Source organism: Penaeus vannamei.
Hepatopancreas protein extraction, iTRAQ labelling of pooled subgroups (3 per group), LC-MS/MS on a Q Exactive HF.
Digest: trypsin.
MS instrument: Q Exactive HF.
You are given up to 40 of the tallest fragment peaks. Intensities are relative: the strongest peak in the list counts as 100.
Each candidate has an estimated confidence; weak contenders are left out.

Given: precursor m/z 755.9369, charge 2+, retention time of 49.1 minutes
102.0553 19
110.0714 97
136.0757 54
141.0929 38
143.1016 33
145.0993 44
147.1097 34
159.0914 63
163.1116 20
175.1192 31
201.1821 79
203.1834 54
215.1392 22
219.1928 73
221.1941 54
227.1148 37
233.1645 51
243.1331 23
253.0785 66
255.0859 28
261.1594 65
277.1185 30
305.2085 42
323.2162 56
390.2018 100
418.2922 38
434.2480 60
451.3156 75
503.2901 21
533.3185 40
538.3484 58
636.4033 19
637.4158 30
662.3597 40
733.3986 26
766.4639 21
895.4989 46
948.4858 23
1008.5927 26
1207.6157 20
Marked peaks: y1 = 451.3156, y2 = 538.3484, y3 = 637.4158, y4 = 766.4639, y5 = 895.4989, y6 = 1008.5927, b2 = 261.1594, b3 = 390.2018, b4 = 503.2901, a2 = 233.1645, imm E = 102.0553
Best hit: IFEIIEEVSK[iTRAQ8plex]
Est. probability: 0.99
PTMs: an iTRAQ 8-plex tag on K10
Calculated mass: 1509.8597 Da
Share of listed intensity explained: 29%
Protein: Condensation domain-containing protein (C7M84_016625, A0A3R7M2E2)
Protein positions: 627-636
Species: Penaeus vannamei
Measured neutral mass: 1509.859 Da